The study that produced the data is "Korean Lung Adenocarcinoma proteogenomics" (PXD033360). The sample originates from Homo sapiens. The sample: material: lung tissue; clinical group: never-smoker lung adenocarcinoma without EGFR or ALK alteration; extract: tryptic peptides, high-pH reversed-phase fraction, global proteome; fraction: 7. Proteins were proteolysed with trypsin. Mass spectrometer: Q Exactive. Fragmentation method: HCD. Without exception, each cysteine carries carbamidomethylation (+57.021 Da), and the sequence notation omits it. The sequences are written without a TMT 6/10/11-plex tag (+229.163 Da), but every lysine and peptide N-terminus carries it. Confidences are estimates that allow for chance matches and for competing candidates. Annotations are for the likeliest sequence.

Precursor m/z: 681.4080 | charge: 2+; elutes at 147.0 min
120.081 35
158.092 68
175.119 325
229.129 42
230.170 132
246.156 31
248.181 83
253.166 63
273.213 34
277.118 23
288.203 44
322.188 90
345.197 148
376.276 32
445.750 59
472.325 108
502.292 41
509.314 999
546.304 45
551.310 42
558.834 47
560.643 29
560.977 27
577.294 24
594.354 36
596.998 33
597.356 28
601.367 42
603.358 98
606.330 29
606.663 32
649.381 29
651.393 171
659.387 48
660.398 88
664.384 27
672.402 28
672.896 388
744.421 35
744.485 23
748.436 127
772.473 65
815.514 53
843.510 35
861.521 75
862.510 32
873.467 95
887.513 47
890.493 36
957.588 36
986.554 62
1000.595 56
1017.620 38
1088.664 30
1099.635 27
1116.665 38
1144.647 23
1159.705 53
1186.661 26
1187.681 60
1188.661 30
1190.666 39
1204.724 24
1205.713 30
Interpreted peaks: y1 +R (175.119), y2 +A (246.156), y4 +LL (472.325), y5 +E (601.367), y6 +F (748.436), y8 +IR (1017.620), y8²⁺ (509.314), b1 +D (345.197), b5 (890.493), b5²⁺ (445.750), b6²⁺ +L (502.292), b7 +L (1116.665), b7²⁺ (558.834), b8²⁺ +A (594.354), y1-NH3 (158.092), y2-NH3 (229.129), y7-NH3 (887.513), y8-NH3 (1000.595), b3-NH3 (597.356), b4-NH3 (744.421), b5-NH3 (873.467), b6-NH3 (986.554), b7-NH3 (1099.635), a7 (1088.664), precursor-H2O²⁺ (672.402), precursor-NH3²⁺ (672.896), int FE (277.118), int IRFE (546.304), F immonium (120.081), whole tag (230.170)
Peptide matches:
1) DIRFELLAR, probability 0.99
Mods: only the fixed ones | Calculated mass: 1360.8030 Da | Precursor mass error: -1.1 ppm | Explained intensity: 66% | Bond coverage: 7 of 8 | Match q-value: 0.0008 | Taxon: Homo sapiens | Neutral mass: 1360.801 Da | Order not fixed by the main ion series: I2-R3